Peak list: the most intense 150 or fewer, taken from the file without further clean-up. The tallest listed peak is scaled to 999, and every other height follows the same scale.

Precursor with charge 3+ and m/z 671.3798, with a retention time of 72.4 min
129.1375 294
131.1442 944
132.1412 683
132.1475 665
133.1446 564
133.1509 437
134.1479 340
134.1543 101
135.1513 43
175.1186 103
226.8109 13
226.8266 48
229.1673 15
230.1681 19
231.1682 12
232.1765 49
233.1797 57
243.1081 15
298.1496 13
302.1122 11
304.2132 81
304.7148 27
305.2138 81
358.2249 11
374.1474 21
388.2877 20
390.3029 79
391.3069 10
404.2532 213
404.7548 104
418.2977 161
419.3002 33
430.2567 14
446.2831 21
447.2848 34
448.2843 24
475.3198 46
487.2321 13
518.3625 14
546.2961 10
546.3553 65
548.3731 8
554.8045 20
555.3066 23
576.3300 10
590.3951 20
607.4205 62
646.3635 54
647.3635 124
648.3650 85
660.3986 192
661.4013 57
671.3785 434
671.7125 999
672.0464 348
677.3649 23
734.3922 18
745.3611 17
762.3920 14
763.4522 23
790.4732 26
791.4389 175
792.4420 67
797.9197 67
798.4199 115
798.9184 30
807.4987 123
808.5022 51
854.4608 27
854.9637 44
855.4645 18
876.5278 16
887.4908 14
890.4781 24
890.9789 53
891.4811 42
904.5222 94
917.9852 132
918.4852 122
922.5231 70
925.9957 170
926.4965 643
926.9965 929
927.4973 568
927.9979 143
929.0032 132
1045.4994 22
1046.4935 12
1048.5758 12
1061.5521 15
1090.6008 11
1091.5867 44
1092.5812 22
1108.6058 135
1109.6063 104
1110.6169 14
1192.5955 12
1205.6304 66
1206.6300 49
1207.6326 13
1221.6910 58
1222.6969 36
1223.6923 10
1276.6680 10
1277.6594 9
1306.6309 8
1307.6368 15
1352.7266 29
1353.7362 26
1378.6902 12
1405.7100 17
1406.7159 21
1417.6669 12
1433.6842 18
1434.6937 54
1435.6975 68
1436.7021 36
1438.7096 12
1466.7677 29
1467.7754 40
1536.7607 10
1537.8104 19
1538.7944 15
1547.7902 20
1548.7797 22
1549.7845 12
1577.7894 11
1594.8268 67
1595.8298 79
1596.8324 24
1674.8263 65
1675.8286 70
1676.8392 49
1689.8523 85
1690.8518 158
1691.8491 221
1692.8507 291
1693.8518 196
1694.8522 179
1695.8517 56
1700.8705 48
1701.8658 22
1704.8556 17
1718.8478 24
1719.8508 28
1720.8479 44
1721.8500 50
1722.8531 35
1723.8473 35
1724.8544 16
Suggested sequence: [+304.2071]-IGANMIWDAEK[+304.2071]R [99%]
Modifications: a TMTpro tag on the N-terminus and a TMTpro tag on K11
Elemental formula: C77[13C]14H148N20[15N]4O24S
Mass error: +0.3 ppm
Backbone bonds with an ion: 11 of 11
Order taken from the database: none
What each peak is:
y1: 175.1186
y2: 607.4205
y2^2: 304.2132
y4: 807.4987
y4^2: 404.2532
y5: 922.5231
y6: 1108.6058
y6^2: 554.8045
y7: 1221.6910
y8: 1352.7266
y9: 1466.7677
y10: 1537.8104
y11: 1594.8268
y11^2: 797.9197
b1: 418.2977
b2: 475.3198
b3: 546.3553
b4: 660.3986
b5: 791.4389
b6: 904.5222
b7: 1090.6008
b8: 1205.6304
b9: 1276.6680
b10: 1405.7100
y2-NH3: 590.3951
y4-NH3: 790.4732
y6-NH3: 1091.5867
y6-NH3^2: 546.2961
y11-NH3: 1577.7894
b6-NH3: 887.4908
a1: 390.3029
a3: 518.3625
a6: 876.5278
prec^3: 671.3785
internal GAN: 243.1081
internal GANM: 374.1474
intact tag: 305.2138
reporter ion: 129.1375
reporter ion: 131.1442
reporter ion: 132.1412
reporter ion: 132.1475
reporter ion: 133.1446
reporter ion: 133.1509
reporter ion: 134.1479
reporter ion: 134.1543
reporter ion: 135.1513
y2^2+i: 304.7148
a1+i: 391.3069
y4^2+i: 404.7548
b1+i: 419.3002
y6^2+i: 555.3066
b4+i: 661.4013
prec^3+i: 671.7125
prec^3+2i: 672.0464
b5+i: 792.4420
y11^2+i: 798.4199
y11^2+2i: 798.9184
y4+i: 808.5022
y6-NH3+i: 1092.5812
y6+i: 1109.6063
y6+2i: 1110.6169
b8+i: 1206.6300
b8+2i: 1207.6326
y7+i: 1222.6969
y7+2i: 1223.6923
y8+i: 1353.7362
b10+i: 1406.7159
y9+i: 1467.7754
y11+i: 1595.8298
y11+2i: 1596.8324

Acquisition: Proteins were cut into peptides with trypsin. Analysis was carried out on Orbitrap Fusion Lumos.